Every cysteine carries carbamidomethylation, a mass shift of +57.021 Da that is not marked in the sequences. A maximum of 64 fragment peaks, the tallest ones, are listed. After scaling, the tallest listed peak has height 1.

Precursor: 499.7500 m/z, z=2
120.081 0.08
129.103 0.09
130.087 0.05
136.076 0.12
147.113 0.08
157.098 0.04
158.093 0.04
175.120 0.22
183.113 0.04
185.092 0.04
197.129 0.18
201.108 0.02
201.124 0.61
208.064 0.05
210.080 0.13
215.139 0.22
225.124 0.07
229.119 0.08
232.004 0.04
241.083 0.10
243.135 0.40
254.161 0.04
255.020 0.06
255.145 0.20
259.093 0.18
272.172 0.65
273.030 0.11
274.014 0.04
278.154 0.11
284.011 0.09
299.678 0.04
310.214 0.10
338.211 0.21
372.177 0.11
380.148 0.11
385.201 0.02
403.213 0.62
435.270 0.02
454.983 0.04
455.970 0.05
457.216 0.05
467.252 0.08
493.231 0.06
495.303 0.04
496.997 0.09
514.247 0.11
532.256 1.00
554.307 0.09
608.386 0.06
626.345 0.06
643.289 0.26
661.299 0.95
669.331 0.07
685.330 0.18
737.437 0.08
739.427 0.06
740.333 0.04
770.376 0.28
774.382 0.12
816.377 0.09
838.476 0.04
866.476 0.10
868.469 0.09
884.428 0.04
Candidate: [Gln->pyro-Glu]-QLLEEMPR (fairly confident, 90%)
Modifications: cyclisation to pyroglutamate on the N-terminus | Mass error: -4.8 ppm | Share of listed intensity explained: 62% | Cleavages seen: 6 of 7 | From protein: Bridging integrator 3 (BIN3, Q9NQY0) | Location: 178-185 | Species: Homo sapiens | Order not fixed by the main ion series: Q1-L2
Ion assignments: 532.256 y4; 661.299 y5; 272.172 y2; 403.213 y3; 243.135 internal LE; 643.289 y5-18; 215.139 internal LE-28; 175.120 y1; 338.211 b3; 255.145 y2-17; 197.129 a2; 259.093 internal EE; 774.382 y6; 372.177 internal LEE; 514.247 y4-18; 241.083 internal EE-18; 310.214 a3; 467.252 b4; 225.124 b2; 158.093 y1-17; 254.161 y2-18; 385.201 y3-18

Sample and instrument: Biological source: Homo sapiens. Proteins were subjected to digestion with trypsin. These are HCD spectra.